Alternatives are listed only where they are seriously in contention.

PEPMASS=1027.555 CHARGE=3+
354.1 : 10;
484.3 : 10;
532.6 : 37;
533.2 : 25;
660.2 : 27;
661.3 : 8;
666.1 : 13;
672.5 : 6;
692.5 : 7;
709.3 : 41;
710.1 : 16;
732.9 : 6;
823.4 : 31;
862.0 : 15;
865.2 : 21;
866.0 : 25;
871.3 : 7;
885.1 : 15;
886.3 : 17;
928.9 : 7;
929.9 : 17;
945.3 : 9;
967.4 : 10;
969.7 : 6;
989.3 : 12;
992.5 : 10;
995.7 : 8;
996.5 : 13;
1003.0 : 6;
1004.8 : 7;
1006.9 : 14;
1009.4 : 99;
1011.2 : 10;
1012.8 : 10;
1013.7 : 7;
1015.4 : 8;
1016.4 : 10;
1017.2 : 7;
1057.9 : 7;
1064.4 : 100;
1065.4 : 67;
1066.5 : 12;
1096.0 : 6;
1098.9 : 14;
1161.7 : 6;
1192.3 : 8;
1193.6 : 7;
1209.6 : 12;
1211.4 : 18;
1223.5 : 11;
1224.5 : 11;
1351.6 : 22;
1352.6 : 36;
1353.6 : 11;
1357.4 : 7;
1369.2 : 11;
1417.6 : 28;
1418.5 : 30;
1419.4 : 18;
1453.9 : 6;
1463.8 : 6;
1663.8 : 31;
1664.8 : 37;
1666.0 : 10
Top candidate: [Acetyl]-M[Oxidation]LK[TMT6plex]PQPLQQPSQPQQPPPTQQAVAR
Probability correct: 0.99
Other candidates: none found
PTMs: acetylation on the N-terminus, oxidation on M1 and a TMT 6/10/11-plex tag on K3
Explained intensity: 61%
Cleavages seen: 11 of 24
Order not fixed by the main ion series: M1-K3, P4-Q5, P6-Q8, P10-Q12, P13-Q14, P17-A22
Fragment matches:
* 484.3 = y9++
* 532.6 = y10++
* 660.2 = b3
* 661.3 = b3 isotope
* 709.3 = y13++
* 823.4 = b12-H2O++
* 865.2 = y16++
* 929.9 = y17++
* 945.3 = b14++
* 967.4 = y9
* 1009.4 = b15++
* 1057.9 = b16++
* 1064.4 = y10
* 1065.4 = y10 isotope
* 1098.9 = y20++
* 1211.4 = y22++
* 1223.5 = b8
* 1351.6 = b9
* 1369.2 = b22++
* 1417.6 = y13
* 1418.5 = b23++
* 1453.9 = b24++
* 1663.8 = b12
* 1664.8 = b12 isotope

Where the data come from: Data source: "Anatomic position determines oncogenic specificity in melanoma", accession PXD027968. Material from Homo sapiens was analysed. Sample details: strain: WM3918; material: melanoma cells; genotype: CRKL overexpression; extract: anti-V5 immunoprecipitation; multiplexed groups: V5-tagged CRKL bait (6 replicates) and untagged CRKL control (5 replicates). Digested with trypsin. Tandem mass spectra were obtained on Orbitrap Fusion Lumos by means of CID fragmentation. Fragment masses are of low resolution, good to about 0.5 m/z.